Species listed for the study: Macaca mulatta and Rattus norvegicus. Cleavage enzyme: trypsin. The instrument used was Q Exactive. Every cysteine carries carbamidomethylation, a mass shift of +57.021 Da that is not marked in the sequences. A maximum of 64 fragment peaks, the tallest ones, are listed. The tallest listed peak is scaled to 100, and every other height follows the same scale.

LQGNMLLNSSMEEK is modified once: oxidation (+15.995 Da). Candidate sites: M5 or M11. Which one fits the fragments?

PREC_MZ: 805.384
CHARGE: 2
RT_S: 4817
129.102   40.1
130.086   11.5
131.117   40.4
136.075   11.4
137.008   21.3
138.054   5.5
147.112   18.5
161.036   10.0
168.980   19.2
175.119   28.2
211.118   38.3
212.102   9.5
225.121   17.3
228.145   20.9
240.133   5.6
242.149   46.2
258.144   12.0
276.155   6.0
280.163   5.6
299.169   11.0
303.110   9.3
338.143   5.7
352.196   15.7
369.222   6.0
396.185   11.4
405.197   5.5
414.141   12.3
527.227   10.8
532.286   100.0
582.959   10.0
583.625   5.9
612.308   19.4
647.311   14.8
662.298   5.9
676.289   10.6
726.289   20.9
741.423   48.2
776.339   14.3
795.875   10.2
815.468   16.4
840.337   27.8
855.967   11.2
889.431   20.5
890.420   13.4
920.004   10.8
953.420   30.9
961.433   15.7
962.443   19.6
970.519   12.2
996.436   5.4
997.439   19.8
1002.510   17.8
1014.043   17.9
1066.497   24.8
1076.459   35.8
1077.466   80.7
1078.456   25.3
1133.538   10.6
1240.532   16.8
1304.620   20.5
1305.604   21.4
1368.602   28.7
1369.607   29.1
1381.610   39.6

LQGNMLLNSSM[+15.9949]EEK, with M11 as the site. For y7 at 840.337, y8 at 953.420 and y9 at 1066.497, M11 gives a match and placement on M5 gives none.

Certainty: confident
Identified fragments:
  129.102 y1-H2O
  130.086 y1-NH3
  147.112 y1
  225.121 b2-NH3
  242.149 b2
  258.144 y2-H2O
  276.155 y2
  299.169 b3
  303.110 int GNM
  396.185 b4-NH3
  405.197 y3
  527.227 b5-NH3
  662.298 y6-CH4SO
  676.289 y12-NH3^2
  726.289 y6
  776.339 y7-CH4SO
  840.337 y7
  953.420 y8
  1002.510 y9-CH4SO
  1066.497 y9
  1133.538 y10-CH4SO
  1368.602 y12
  1369.607 y12 isotope
Probably co-isolated: ARPATDSFDDYPPR, 2+, precursor 804.38. Ions: y1 175.119, b2 228.145, y3 369.222, y4 532.286, b6 612.308, y5 647.311, b9 961.433, y8 996.436, b10 1076.459